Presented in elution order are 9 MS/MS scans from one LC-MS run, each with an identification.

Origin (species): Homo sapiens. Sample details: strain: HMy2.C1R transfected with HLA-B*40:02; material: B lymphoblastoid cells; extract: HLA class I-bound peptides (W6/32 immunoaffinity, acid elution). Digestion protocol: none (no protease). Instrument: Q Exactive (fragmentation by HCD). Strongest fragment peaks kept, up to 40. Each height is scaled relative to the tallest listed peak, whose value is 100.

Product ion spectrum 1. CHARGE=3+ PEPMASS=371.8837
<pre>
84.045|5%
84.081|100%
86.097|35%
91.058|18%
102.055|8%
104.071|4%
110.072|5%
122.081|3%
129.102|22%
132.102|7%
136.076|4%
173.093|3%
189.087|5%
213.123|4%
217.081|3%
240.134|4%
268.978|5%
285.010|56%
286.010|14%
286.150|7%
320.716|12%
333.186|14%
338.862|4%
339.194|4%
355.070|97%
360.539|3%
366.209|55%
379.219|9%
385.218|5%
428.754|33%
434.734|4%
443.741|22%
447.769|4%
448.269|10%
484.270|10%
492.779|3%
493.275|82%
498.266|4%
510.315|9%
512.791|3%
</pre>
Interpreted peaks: 320.716 [y5(2+)]; 428.754 [y7(2+)]; 493.275 [y8(2+)]; 173.093 [b3(2+)]; 510.315 [y4-NH3]; 484.270 [y8-H2O(2+)]; 240.134 [b2-H2O]; 366.209 [parent-NH3(3+)]; 84.045 [imm(E-H2O)]; 84.081 [imm(K-NH3)]; 86.097 [imm(L/I)]; 102.055 [imm(E)]
Peptide matches:
1) KESELPRRV (confidence 99%)
Mods: none
Formula: C47H84N16O15
Species: Homo sapiens
Stretches of unproven order: L5-V9

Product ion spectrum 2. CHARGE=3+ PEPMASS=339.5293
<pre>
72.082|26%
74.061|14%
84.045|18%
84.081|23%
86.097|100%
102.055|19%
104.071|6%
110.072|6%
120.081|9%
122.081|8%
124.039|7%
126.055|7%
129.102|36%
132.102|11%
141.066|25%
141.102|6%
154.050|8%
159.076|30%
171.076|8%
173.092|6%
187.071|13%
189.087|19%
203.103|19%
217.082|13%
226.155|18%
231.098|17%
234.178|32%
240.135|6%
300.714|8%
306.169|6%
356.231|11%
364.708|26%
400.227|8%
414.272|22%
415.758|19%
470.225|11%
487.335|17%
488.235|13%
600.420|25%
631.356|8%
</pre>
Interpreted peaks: 487.335 [y4]; 600.420 [y5]; 300.714 [y5(2+)]; 415.758 [y7(2+)]; 187.071 [b2]; 356.231 [y6-H2O(2+)]; 159.076 [a2]; 74.061 [imm(T)]; 84.045 [imm(E-H2O)]; 84.081 [imm(K-NH3)]; 86.097 [imm(L/I)]; 102.055 [imm(E)]
Peptide matches:
1) GETEILRKA (confidence 90%)
Mods: none
Formula: C43H77N13O15
Stretches of unproven order: G1-E2, T3-E4, L6-A9

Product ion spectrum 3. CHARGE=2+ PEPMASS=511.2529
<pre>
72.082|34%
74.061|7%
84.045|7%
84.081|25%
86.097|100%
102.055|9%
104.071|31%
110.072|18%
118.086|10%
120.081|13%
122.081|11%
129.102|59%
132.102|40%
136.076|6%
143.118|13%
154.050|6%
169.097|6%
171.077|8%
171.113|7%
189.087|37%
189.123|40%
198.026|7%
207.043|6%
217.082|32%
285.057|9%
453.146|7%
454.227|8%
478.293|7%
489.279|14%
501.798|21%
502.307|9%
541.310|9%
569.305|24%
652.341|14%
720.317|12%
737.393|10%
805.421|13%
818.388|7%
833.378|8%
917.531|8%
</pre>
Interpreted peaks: 132.102 [y1]; 189.123 [y2]; 805.421 [y7]; 217.082 [b2]; 833.378 [b7]; 171.113 [y2-H2O]; 189.087 [a2]; 84.045 [imm(E-H2O)]; 84.081 [imm(K-NH3)]; 86.097 [imm(L/I)]; 102.055 [imm(E)]
Peptide matches:
1) SENNKM(ox)IGL (confidence 90%)
Mods: oxidation on M6
Formula: C41H72N12O16S
Species: Homo sapiens
Stretches of unproven order: S1-E2, N3-I7

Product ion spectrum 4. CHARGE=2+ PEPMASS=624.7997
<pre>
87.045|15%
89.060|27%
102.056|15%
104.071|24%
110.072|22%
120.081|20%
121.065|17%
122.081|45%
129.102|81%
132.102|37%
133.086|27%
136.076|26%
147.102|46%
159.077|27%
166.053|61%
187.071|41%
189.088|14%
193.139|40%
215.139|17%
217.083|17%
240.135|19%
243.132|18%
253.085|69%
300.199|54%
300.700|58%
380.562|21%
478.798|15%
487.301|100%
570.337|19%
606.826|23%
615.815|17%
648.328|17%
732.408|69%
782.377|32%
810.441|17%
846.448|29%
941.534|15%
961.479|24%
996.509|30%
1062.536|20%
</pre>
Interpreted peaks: 166.053 [y1]; 253.085 [y2]; 732.408 [y6]; 846.448 [y7]; 961.479 [y8]; 187.071 [b2]; 996.509 [b9]; 189.088 [y2-CH4SO]; 159.077 [a2]; 102.056 [imm(E)]
Peptide matches:
1) GETDNPRLLSM(ox) (confidence 99%)
Mods: oxidation on M11
Formula: C50H85N15O20S
Species: Homo sapiens
Stretches of unproven order: G1-E2, P6-L9

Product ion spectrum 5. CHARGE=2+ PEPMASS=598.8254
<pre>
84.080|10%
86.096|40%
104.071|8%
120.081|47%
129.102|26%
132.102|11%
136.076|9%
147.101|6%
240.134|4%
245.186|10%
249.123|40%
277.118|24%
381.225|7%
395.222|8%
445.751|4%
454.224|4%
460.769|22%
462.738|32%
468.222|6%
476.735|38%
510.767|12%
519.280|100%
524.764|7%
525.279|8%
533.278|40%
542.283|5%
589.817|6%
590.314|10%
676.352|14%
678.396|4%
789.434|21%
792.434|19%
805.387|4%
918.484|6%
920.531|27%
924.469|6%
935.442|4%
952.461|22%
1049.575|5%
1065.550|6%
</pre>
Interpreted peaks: 132.102 [y1]; 245.186 [y2]; 678.396 [y5]; 792.434 [y6]; 920.531 [y7]; 460.769 [y7(2+)]; 1049.575 [y8]; 277.118 [b2]; 952.461 [b7]; 476.735 [b7(2+)]; 1065.550 [b8]; 533.278 [b8(2+)]; 935.442 [b7-NH3]; 468.222 [b7-NH3(2+)]; 524.764 [b8-NH3(2+)]; 249.123 [a2]; 924.469 [a7]; 589.817 [parent-H2O(2+)]; 590.314 [parent-NH3(2+)]; 84.080 [imm(K-NH3)]; 86.096 [imm(L/I)]; 120.081 [imm(F)]; 136.076 [imm(Y)]
Peptide matches:
1) FEKNRNYIL (confidence 99%)
Mods: none
Formula: C55H85N15O15
Species: Homo sapiens
Stretches of unproven order: R5-Y7

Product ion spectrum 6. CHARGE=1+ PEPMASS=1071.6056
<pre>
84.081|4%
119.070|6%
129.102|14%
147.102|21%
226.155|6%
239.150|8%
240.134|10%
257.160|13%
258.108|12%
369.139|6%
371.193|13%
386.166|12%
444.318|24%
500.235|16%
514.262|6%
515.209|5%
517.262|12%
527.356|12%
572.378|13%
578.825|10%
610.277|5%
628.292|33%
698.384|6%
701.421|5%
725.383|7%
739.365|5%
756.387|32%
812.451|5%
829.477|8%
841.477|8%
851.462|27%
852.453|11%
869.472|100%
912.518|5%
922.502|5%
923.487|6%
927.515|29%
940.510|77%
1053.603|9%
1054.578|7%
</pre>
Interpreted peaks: 444.318 [y4]; 572.378 [y5]; 701.421 [y6]; 829.477 [y7]; 371.193 [b3]; 500.235 [b4]; 628.292 [b5]; 756.387 [b6]; 869.472 [b7]; 940.510 [b8]; 812.451 [y7-NH3]; 610.277 [b5-H2O]; 739.365 [b6-NH3]; 851.462 [b7-H2O]; 852.453 [b7-NH3]; 922.502 [b8-H2O]; 923.487 [b8-NH3]; 841.477 [a7]; 912.518 [a8]; 1053.603 [parent-H2O]; 1054.578 [parent-NH3]; 257.160 [internal QK]; 258.108 [internal EQ]; 386.166 [internal QEQ]; 514.262 [internal QEQK]; 515.209 [internal EQEQ]; 84.081 [imm(K-NH3)]
Peptide matches:
1) IEQEQKLAL (confidence 99%)
Mods: none
Formula: C47H82N12O16
Species: Homo sapiens
Stretches of unproven order: I1-E2

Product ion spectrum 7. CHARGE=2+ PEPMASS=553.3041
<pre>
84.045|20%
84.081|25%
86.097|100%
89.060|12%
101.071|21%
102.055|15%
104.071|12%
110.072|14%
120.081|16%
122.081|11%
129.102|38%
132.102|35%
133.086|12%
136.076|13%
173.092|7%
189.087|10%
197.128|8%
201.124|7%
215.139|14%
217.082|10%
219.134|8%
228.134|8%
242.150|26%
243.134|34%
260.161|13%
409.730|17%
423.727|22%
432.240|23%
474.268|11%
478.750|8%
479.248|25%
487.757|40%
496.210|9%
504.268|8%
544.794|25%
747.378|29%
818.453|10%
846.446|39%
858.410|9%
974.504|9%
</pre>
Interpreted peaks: 132.102 [y1]; 260.161 [y2]; 747.378 [b6]; 846.446 [b7]; 423.727 [b7(2+)]; 974.504 [b8]; 487.757 [b8(2+)]; 242.150 [y2-H2O]; 243.134 [y2-NH3]; 478.750 [b8-H2O(2+)]; 479.248 [b8-NH3(2+)]; 818.453 [a7]; 544.794 [parent-NH3(2+)]; 228.134 [internal VQ]; 84.045 [imm(E-H2O)]; 84.081 [imm(K-NH3)]; 86.097 [imm(L/I)]; 101.071 [imm(Q)]; 102.055 [imm(E)]; 120.081 [imm(F)]
Peptide matches:
1) KERGFEVQL (confidence 90%)
Mods: none
Formula: C49H80N14O15
Species: Homo sapiens
Stretches of unproven order: K1-E6

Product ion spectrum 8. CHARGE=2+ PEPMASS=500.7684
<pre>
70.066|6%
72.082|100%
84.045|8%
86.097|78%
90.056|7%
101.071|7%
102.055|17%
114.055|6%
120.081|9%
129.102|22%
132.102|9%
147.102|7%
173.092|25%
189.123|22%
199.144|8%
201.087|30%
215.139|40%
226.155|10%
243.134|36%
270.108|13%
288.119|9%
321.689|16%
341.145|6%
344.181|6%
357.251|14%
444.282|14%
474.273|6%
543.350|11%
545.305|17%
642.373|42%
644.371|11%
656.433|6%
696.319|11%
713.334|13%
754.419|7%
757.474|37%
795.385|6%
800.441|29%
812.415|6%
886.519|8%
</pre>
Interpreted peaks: 90.056 [y1]; 189.123 [y2]; 444.282 [y5]; 201.087 [b2]; 812.415 [b8]; 696.319 [b7-NH3]; 795.385 [b8-NH3]; 173.092 [a2]; 199.144 [internal VV]; 215.139 [internal EL-CO]; 243.134 [internal EL]; 72.082 [imm(V)]; 84.045 [imm(E-H2O)]; 86.097 [imm(L/I)]; 102.055 [imm(E)]
Peptide matches:
1) AENELGVVVA (confidence 95%)
Mods: none
Formula: C43H73N11O16
Species: Homo sapiens
Stretches of unproven order: A1-E2, N3-L5, G6-V8

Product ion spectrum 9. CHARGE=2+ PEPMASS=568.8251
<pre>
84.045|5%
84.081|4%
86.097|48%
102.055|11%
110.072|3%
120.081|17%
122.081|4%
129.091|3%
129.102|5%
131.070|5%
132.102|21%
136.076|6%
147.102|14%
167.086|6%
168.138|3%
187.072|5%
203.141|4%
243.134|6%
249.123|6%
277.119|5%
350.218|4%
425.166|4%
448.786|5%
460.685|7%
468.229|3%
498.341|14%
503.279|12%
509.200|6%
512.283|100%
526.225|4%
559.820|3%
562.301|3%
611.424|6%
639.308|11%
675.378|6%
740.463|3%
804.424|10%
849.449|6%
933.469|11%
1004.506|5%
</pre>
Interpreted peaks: 132.102 [y1]; 498.341 [y4]; 611.424 [y5]; 740.463 [y6]; 448.786 [y7(2+)]; 526.225 [b4]; 639.308 [b5]; 849.449 [b7]; 503.279 [b8(2+)]; 509.200 [b4-NH3]; 84.045 [a1]; 559.820 [parent-H2O(2+)]; 86.097 [imm(L/I)]; 102.055 [imm(E)]
Peptide matches:
1) (pyro)-QERELPLRL (confidence 99%)
Mods: cyclisation to pyroglutamate on the N-terminus
Formula: C50H85N15O15
Species: Homo sapiens
Stretches of unproven order: Q1-E2, P6-L7